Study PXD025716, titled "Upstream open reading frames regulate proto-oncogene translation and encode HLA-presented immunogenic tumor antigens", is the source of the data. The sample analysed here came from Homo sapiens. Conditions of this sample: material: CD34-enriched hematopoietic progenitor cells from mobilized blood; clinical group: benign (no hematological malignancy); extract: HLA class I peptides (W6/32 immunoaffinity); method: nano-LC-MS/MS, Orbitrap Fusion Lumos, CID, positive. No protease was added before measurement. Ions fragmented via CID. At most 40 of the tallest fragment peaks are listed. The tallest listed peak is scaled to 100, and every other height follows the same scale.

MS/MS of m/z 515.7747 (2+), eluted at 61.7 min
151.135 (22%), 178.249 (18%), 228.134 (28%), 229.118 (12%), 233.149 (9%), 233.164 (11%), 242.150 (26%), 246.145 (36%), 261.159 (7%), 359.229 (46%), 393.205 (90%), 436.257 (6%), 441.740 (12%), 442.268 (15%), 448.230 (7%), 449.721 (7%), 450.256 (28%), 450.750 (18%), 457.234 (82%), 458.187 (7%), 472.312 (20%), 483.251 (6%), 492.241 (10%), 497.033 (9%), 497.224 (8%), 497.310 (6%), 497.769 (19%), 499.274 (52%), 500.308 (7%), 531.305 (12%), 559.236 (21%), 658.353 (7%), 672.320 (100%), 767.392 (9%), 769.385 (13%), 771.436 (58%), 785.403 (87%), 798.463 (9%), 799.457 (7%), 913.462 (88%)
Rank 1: DLLDQSIQV
Match probability: 0.80
Not ruled out: DDQSLILLN (prob. 0.15)
Another sequence also explains some of the peaks.
Marked peaks for the first candidate: 246.145: y2 | 359.229: y3 | 229.118: b2 | 672.320: b6 | 785.403: b7 | 913.462: b8 | 228.134: y2-H2O | 767.392: b7-H2O | 242.150: internal-IQ